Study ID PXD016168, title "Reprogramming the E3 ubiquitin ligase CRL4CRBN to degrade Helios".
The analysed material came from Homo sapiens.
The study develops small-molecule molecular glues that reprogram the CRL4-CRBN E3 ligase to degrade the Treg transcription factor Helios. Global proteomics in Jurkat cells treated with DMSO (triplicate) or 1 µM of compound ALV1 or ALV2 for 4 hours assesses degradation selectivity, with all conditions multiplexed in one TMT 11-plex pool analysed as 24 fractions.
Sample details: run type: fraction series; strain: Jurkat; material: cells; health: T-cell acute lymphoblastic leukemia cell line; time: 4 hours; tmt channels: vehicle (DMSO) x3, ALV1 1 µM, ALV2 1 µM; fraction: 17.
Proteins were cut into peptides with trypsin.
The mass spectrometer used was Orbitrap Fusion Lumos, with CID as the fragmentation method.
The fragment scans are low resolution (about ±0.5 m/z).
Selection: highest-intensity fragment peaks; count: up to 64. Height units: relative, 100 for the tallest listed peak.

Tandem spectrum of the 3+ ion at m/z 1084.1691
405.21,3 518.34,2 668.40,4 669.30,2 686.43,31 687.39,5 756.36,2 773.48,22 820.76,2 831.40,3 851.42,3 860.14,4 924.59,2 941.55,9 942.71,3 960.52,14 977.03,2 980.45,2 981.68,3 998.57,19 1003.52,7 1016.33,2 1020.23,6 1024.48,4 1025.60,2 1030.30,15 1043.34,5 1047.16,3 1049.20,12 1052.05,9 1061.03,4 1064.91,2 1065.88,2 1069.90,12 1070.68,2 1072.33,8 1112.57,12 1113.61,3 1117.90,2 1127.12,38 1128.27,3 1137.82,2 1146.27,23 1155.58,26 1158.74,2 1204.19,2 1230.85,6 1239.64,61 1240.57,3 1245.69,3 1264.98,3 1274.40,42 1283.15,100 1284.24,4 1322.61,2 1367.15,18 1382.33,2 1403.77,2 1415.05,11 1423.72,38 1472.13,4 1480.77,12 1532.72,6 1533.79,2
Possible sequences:
1. [TMT6plex]-EQAEGSEPTSGTEGPEHSVNGPASPALNQGS 99%
Formula: C130[13C]4H209N38[15N]O55
Backbone bonds with an ion: 15 of 30
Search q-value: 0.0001
Order not shown by the fragments: E1-E7, P8-T9, G11-T12, G14-H17, S18-V19, P25-A26, Q29-S31
Marked peaks:
ion	m/z
y(4)	405.21
y(5)	518.34
y(7)	686.43
y(8)	773.48
y(10)	941.55
y(11)	998.57
y(12)	1112.57
y(18)^2	860.14
y(21)^2	1003.52
y(22)^2	1047.16
y(24)^2	1146.27
b(7)	960.52
b(9)	1158.74
b(10)	1245.69
b(12)	1403.77
b(13)	1532.72
b(17)^2	977.03
b(19)^2	1069.90
b(20)^2	1127.12
b(21)^2	1155.58
b(22)^2	1204.19
b(23)^2	1239.64
b(26)^2	1367.15
b(27)^2	1423.72
b(28)^2	1480.77
y(7)-18	668.40
y(8)-17	756.36
b(19)-18^2	1061.03
b(27)-18^2 or b(27)-17^2	1415.05
y(7)-18 iso1	669.30
y(10) iso1	942.71
y(12) iso1	1113.61
b(13) iso1	1533.79